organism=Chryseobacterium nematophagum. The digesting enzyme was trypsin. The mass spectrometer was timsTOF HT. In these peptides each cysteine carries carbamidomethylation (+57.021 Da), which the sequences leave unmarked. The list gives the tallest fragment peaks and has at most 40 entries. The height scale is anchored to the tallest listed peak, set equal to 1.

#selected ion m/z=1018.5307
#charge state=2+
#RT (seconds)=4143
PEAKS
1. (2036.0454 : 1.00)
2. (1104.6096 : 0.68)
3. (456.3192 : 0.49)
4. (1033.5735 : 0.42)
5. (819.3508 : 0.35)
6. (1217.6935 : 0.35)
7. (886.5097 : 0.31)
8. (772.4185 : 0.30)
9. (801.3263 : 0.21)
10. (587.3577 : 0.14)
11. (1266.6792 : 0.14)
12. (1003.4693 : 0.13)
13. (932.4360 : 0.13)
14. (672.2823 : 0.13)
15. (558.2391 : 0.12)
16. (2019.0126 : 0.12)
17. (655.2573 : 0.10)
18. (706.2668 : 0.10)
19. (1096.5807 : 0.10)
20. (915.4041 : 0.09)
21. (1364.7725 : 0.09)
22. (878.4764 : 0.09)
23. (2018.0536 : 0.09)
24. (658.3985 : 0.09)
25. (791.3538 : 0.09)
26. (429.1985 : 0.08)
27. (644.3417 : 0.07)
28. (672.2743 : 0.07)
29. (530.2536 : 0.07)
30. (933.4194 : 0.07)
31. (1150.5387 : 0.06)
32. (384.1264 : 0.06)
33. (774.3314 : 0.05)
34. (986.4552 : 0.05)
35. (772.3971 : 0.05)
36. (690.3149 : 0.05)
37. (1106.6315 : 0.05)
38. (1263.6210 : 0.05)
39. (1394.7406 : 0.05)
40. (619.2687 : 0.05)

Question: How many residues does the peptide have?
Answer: 18 residues in total.

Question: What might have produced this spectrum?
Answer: IAEDENFIAFLDAMPLVK
How sure: near certain, 99%
Competing matches: n/a

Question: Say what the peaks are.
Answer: 429.1985 is b4; 456.3192 is y4; 558.2391 is b5; 587.3577 is y5; 655.2573 is b6-NH3; 658.3985 is y6; 672.2823 is b6; 791.3538 is a7; 819.3508 is b7; 886.5097 is y8; 915.4041 is b8-NH3; 932.4360 is b8; 1003.4693 is b9; 1033.5735 is y9; 1104.6096 is y10; 1150.5387 is b10; 1217.6935 is y11; 1263.6210 is b11; 1364.7725 is y12; 2036.0454 is p

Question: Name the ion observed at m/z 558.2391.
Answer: What appears at m/z 558.2391 is b5, namely the first 5 residues (IAEDE), charge 1+.

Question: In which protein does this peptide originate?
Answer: HIT family protein (D1632_04690, A0A3M7LCQ4), residues 18 to 35 (other genes whose proteins hold it: 1).